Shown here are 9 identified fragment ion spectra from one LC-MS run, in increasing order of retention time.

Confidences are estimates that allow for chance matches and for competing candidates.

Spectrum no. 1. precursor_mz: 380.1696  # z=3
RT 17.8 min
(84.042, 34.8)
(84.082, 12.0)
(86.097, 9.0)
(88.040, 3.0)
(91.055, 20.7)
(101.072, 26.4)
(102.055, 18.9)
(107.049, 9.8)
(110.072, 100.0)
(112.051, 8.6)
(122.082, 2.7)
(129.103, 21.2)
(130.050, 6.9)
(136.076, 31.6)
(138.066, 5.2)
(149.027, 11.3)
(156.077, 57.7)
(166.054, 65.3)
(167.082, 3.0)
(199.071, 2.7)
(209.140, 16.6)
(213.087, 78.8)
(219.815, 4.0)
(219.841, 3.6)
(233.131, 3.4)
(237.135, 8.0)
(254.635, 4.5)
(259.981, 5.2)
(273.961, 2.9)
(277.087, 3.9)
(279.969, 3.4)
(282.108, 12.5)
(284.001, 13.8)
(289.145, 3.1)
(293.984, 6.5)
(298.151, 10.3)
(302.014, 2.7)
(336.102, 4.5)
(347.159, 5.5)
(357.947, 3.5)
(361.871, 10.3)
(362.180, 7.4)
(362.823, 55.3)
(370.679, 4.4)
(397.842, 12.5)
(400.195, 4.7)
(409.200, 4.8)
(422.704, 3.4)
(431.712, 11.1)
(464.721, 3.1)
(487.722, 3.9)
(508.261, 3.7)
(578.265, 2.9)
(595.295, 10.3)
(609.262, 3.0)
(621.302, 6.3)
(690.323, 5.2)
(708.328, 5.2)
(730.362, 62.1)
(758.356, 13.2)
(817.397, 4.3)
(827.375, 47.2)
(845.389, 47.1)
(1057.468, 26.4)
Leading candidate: HVRDSYSQM[Oxidation] (very strong)
Precursor mass error: -0.3 ppm
Protein match: Probable phospholipid-transporting ATPase IIB (ATP9B, O43861)
Measured neutral mass: 1137.487 Da
Interpreted peaks:
88.04 → imm. D
101.07 → imm. Q
102.06 → y1-CH4SO
110.07 → imm. H
136.08 → imm. Y
166.05 → y1
209.14 → a2
237.14 → b2
254.64 → b4 2+
277.09 → y2-NH3
289.15 → b5-H2O 2+
298.15 → b5 2+
370.68 → b6-H2O 2+
508.26 → b4
578.27 → b5-NH3
595.30 → b5
730.36 → a6
758.36 → b6
817.40 → a7
827.38 → b7-H2O
845.39 → b7

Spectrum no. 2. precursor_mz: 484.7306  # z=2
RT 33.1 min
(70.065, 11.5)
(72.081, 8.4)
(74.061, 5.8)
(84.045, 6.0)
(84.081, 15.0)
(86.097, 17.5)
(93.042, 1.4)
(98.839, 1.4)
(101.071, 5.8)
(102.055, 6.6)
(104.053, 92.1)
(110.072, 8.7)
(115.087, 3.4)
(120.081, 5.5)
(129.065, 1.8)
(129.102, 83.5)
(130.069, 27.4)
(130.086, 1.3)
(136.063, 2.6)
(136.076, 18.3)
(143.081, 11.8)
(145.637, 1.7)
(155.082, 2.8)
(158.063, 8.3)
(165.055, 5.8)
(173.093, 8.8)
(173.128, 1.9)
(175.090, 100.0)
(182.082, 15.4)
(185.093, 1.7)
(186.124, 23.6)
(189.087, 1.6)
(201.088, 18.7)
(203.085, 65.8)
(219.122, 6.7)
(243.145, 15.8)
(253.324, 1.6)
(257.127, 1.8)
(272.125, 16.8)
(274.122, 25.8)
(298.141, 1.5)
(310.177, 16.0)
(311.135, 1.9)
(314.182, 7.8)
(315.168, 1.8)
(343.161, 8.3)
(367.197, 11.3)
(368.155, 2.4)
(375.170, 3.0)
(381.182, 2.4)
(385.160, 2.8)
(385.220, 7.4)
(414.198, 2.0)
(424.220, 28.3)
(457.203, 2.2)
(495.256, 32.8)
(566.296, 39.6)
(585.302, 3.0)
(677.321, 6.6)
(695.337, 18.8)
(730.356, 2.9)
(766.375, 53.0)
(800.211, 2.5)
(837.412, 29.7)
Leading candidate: MAAEAAGGKY (very strong)
Precursor mass error: +3.4 ppm
Protein match: Exocyst complex component 4 (EXOC4, Q96A65)
Measured neutral mass: 967.447 Da
Interpreted peaks:
84.05 → imm. E-H2O
84.08 → imm. K-NH3
101.07 → internal AG-CO
102.06 → imm. E
104.05 → imm. M
115.09 → internal AA-CO
129.07 → internal AG
136.08 → imm. Y
143.08 → internal AA
173.09 → internal AE-CO
175.09 → a2
182.08 → y1
186.12 → internal GK
201.09 → internal AE
203.09 → b2
243.15 → internal GGK
257.13 → internal AAGG
272.13 → internal AAE
274.12 → b3
310.18 → y2
314.18 → internal AGGK
343.16 → internal AAEA
367.20 → y3
424.22 → y4
495.26 → y5
566.30 → y6
677.32 → y7-H2O
695.34 → y7
766.38 → y8
837.41 → y9

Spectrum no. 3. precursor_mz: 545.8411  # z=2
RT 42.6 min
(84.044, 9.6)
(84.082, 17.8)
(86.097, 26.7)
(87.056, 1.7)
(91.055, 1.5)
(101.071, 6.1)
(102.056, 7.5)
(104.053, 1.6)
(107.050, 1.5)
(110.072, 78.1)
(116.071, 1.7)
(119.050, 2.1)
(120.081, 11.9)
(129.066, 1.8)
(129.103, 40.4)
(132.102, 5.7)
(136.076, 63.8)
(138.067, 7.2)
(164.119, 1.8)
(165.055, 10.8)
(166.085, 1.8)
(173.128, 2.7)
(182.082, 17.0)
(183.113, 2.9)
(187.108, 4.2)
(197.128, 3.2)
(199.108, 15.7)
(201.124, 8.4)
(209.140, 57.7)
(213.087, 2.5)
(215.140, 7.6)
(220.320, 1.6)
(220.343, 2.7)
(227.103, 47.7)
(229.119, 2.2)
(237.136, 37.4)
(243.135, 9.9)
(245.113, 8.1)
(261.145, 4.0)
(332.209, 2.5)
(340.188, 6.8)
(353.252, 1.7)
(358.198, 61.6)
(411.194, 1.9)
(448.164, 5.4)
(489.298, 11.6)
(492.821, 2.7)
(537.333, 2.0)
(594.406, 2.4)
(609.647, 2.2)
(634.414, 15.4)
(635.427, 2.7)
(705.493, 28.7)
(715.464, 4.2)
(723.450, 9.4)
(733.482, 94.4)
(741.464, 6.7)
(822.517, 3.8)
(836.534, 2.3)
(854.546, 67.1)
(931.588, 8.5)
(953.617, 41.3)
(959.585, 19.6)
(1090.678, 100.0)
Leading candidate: HVIRKVPEL (very strong)
Precursor mass error: +1.6 ppm
Protein match: AP-1 complex subunit gamma-1 (AP1G1, O43747)
Measured neutral mass: 1089.668 Da
Interpreted peaks:
84.04 → imm. E-H2O
84.08 → imm. K-NH3
86.10 → imm. L/I
102.06 → imm. E
110.07 → imm. H
132.10 → y1
197.13 → internal VP
199.11 → internal PE-CO
209.14 → a2
227.10 → internal PE
237.14 → b2
243.14 → y2-H2O
261.15 → y2
332.21 → b3-H2O
340.19 → y3-H2O
358.20 → y3
489.30 → b4-NH3
537.33 → p-NH3 2+
634.41 → b5
705.49 → a6
723.45 → y6-H2O
733.48 → b6
741.46 → y6
836.53 → y7-H2O
854.55 → y7
931.59 → a8
953.62 → y8
959.59 → b8
1090.68 → p

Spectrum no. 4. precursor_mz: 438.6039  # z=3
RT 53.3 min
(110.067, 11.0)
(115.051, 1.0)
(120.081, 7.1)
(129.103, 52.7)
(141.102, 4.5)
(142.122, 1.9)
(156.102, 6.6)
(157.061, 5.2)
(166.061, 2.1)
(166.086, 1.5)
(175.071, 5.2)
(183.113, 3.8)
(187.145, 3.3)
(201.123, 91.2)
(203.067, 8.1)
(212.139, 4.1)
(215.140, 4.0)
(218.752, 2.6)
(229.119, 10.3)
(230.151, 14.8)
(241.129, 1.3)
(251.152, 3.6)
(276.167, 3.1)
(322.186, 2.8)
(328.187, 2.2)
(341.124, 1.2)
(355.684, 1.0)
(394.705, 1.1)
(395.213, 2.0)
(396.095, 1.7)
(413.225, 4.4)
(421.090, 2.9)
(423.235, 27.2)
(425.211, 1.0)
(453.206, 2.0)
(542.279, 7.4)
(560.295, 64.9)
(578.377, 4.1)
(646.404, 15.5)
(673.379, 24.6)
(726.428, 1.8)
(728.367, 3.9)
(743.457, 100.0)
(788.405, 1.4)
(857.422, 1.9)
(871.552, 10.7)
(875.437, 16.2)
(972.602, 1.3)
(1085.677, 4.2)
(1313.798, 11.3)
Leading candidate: DIITKPPVRKF (very strong)
Precursor mass error: +2.4 ppm
Protein match: Cytoplasmic dynein 1 light intermediate chain 1 (DYNC1LI1, Q9Y6G9)
Measured neutral mass: 1312.790 Da
Interpreted peaks:
120.08 → imm. F
166.09 → y1
187.15 → internal IT-CO
201.12 → a2
212.14 → internal TK-H2O
215.14 → internal IT
229.12 → b2
230.15 → internal TK
578.38 → internal PPVRK
646.40 → y5
726.43 → y6-NH3
743.46 → y6
871.55 → y7
972.60 → y8
1085.68 → y9
1313.80 → p

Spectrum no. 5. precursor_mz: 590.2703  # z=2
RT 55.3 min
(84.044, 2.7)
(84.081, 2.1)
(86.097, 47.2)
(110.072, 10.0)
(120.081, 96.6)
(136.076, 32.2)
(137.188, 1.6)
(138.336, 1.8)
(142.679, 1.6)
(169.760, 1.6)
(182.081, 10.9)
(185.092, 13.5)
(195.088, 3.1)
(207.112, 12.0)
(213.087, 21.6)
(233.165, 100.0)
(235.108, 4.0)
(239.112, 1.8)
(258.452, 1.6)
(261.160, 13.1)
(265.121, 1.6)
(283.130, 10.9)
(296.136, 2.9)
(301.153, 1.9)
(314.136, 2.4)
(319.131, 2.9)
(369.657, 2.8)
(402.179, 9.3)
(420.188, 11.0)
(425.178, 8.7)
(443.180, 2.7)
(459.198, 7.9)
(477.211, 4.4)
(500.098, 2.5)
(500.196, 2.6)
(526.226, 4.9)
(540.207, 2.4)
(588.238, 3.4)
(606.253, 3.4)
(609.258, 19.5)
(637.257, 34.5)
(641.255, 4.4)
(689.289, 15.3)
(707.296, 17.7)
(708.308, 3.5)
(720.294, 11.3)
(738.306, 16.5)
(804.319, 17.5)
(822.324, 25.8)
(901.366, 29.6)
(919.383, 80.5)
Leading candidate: FLPDTEGHTY (very strong)
Precursor mass error: +1.4 ppm
Protein match: Protein O-linked-mannose beta-1,2-N-acetylglucosaminyltransferase 1 (POMGNT1, Q8WZA1)
Measured neutral mass: 1178.526 Da
Interpreted peaks:
84.04 → imm. E-H2O
86.10 → imm. L/I
110.07 → imm. H
120.08 → imm. F
136.08 → imm. Y
182.08 → y1
185.09 → internal PD-CO
195.09 → internal GH
213.09 → internal PD
233.17 → a2
239.11 → internal HT
261.16 → b2
265.12 → y2-H2O
283.13 → y2
296.14 → internal GHT
314.14 → internal PDT
402.18 → y3-H2O
420.19 → y3
425.18 → internal TEGH
443.18 → internal PDTE
459.20 → y4-H2O
477.21 → y4
500.20 → internal PDTEG
588.24 → y5-H2O
606.25 → y5
637.26 → internal PDTEGH
689.29 → y6-H2O
707.30 → y6
804.32 → y7-H2O
822.32 → y7
901.37 → y8-H2O
919.38 → y8

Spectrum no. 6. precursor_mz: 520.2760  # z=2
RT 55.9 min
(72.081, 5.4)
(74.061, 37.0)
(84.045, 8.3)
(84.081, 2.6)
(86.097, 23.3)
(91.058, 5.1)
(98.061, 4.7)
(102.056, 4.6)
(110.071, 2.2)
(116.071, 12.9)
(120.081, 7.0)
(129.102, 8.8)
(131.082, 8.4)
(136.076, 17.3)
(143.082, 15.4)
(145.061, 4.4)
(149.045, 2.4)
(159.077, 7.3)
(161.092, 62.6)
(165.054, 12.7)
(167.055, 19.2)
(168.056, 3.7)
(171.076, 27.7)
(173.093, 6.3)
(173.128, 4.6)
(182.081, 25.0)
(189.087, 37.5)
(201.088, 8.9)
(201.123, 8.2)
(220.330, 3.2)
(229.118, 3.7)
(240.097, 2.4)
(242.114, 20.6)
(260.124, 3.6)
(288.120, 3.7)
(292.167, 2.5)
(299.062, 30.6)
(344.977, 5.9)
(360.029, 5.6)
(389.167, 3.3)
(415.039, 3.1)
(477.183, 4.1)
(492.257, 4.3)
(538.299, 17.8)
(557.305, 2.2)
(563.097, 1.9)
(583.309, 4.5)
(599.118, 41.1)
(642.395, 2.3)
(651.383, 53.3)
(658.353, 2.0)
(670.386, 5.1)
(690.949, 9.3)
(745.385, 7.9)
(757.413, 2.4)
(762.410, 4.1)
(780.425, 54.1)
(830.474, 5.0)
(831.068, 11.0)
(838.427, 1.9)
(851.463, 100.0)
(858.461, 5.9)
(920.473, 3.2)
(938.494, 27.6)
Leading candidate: TSAEIRSLY (very strong)
Precursor mass error: +2.8 ppm
Protein match: Cadherin-19 (CDH19, Q9H159)
Measured neutral mass: 1038.537 Da
Interpreted peaks:
74.06 → a1
84.05 → imm. E-H2O
86.10 → imm. L/I
102.06 → imm. E
131.08 → internal SA-CO
136.08 → imm. Y
159.08 → internal SA
161.09 → a2
171.08 → b2-H2O
173.09 → internal AE-CO
173.13 → internal SL-CO
182.08 → y1
189.09 → b2
201.09 → internal AE
201.12 → internal SL
242.11 → b3-H2O
260.12 → b3
288.12 → internal SAE
389.17 → b4
538.30 → y4
651.38 → y5
658.35 → b6
745.39 → b7
762.41 → y6-H2O
780.43 → y6
830.47 → a8
851.46 → y7
858.46 → b8
938.49 → y8

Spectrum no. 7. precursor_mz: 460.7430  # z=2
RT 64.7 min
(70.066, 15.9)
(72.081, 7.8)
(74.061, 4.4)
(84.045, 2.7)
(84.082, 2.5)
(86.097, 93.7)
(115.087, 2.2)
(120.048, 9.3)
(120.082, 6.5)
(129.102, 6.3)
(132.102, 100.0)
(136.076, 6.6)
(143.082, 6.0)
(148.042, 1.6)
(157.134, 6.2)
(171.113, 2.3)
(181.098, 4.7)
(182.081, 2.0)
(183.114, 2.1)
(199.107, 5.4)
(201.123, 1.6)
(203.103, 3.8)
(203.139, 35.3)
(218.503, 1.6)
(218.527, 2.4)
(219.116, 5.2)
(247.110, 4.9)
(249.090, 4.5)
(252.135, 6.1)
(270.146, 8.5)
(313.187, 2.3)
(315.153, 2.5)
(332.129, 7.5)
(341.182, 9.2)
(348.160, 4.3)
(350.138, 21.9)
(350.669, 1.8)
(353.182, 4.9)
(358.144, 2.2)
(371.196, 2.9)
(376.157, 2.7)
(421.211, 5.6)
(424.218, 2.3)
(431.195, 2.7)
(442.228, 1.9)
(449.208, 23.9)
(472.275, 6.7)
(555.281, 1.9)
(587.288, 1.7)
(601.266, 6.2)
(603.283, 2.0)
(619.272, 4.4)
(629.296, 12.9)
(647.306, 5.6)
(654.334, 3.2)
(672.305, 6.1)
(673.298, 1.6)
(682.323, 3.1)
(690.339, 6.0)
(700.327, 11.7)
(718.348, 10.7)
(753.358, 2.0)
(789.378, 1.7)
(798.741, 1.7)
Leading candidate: TTM[Oxidation]VPTAAL (very strong)
Precursor mass error: +3.2 ppm
Protein match: GPI-anchor transamidase component GPAA1 (GPAA1, O43292)
Measured neutral mass: 919.471 Da
Interpreted peaks:
70.07 → imm. P
72.08 → imm. V
74.06 → a1
86.10 → imm. L/I
115.09 → internal AA-CO
132.10 → y1
143.08 → internal AA
171.11 → internal PT-CO
181.10 → internal PT-H2O
199.11 → internal PT
203.10 → b2
203.14 → y2
219.12 → internal M[Oxidation]V-CO
247.11 → internal M[Oxidation]V
249.09 → internal TM[Oxidation]
252.14 → internal PTA-H2O
270.15 → internal PTA
332.13 → b3-H2O
341.18 → internal PTAA
348.16 → internal TM[Oxidation]V
350.14 → b3
421.21 → a4
431.20 → b4-H2O
449.21 → b4
472.28 → y5
629.30 → b6-H2O
647.31 → b6
700.33 → b7-H2O
718.35 → b7
789.38 → b8

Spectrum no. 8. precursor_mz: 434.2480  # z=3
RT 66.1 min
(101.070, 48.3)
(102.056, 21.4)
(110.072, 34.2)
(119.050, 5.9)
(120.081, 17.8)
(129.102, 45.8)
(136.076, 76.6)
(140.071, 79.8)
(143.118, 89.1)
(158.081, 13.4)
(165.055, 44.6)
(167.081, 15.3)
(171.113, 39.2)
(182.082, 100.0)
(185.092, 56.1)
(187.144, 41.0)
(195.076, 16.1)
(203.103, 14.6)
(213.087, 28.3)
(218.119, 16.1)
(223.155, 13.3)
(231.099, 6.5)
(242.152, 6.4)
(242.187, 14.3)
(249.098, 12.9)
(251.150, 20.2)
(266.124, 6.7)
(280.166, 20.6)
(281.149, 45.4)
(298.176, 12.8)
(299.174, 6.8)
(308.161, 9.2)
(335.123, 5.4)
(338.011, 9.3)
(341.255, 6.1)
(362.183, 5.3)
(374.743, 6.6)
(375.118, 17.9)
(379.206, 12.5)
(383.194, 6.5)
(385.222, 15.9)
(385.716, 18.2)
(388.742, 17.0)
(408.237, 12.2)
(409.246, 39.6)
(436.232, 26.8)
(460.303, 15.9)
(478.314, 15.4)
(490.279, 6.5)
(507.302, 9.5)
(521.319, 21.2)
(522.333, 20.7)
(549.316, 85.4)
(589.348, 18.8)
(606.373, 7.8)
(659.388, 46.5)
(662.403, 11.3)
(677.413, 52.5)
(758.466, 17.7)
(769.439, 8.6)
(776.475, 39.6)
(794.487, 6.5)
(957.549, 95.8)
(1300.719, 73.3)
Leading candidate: ETIGLQHIKVY (very strong)
Precursor mass error: +2.7 ppm
Protein match: CDP-diacylglycerol--glycerol-3-phosphate 3-phosphatidyltransferase, mitochondrial (PGS1, Q32NB8)
Measured neutral mass: 1299.722 Da
Interpreted peaks:
101.07 → imm. Q
102.06 → a1
110.07 → imm. H
136.08 → imm. Y
182.08 → y1
203.10 → a2
213.09 → b2-H2O
231.10 → b2
281.15 → y2
299.17 → internal GLQ
341.26 → internal IKV
383.19 → b4-H2O
385.72 → y6-NH3 2+
409.25 → y3
436.23 → internal GLQH
478.31 → internal HIKV
507.30 → internal QHIK
522.33 → y4
659.39 → y5
957.55 → y8

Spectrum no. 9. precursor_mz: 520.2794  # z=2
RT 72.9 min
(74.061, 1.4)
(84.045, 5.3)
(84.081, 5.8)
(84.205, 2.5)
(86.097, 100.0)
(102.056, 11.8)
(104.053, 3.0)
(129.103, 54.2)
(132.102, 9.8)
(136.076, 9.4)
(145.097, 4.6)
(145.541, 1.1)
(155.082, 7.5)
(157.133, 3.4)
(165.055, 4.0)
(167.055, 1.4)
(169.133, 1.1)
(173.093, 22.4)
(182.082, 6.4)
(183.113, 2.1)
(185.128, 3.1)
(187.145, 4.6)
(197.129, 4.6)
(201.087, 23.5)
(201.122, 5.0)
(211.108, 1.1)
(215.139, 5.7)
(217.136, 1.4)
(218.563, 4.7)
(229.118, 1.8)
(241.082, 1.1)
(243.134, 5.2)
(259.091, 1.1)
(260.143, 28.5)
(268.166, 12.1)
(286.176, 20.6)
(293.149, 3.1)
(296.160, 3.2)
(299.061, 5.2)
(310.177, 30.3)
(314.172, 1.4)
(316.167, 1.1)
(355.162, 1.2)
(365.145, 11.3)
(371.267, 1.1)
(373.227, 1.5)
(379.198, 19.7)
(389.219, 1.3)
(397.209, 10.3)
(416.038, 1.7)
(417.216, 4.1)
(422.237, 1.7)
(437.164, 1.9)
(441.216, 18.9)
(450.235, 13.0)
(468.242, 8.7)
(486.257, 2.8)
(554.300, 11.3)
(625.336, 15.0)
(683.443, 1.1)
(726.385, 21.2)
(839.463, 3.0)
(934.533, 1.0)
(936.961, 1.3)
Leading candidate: EAITAIMKY (very strong)
Precursor mass error: +2.2 ppm
Protein match: Zinc finger protein 638 (ZNF638, Q14966)
Measured neutral mass: 1038.544 Da
Interpreted peaks:
74.06 → imm. T
84.05 → imm. E-H2O
84.08 → imm. K-NH3
86.10 → imm. L/I
102.06 → a1
104.05 → imm. M
136.08 → imm. Y
157.13 → internal AI-CO
173.09 → a2
182.08 → y1
185.13 → internal AI
187.15 → internal IT-CO
197.13 → internal IT-H2O
201.09 → b2
215.14 → internal IT
260.14 → internal MK
286.18 → a3
293.15 → y2-NH3
296.16 → b3-H2O
310.18 → y2
314.17 → b3
316.17 → internal AIM
373.23 → internal IMK
397.21 → b4-H2O
417.22 → internal TAIM
441.22 → y3
468.24 → b5-H2O
486.26 → b5
554.30 → y4
625.34 → y5
726.39 → y6
839.46 → y7

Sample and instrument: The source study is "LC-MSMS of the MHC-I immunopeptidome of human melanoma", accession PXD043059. Sample from Homo sapiens. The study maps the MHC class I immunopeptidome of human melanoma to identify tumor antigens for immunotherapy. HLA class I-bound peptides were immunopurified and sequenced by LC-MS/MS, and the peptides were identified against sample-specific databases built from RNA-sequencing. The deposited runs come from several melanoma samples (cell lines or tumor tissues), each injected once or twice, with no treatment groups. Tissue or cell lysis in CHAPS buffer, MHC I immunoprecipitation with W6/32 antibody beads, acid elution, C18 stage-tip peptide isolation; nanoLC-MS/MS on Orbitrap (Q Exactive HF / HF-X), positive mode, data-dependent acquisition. Sample conditions: extract: MHC class I immunoprecipitated peptides. Digestion protocol: none (no protease).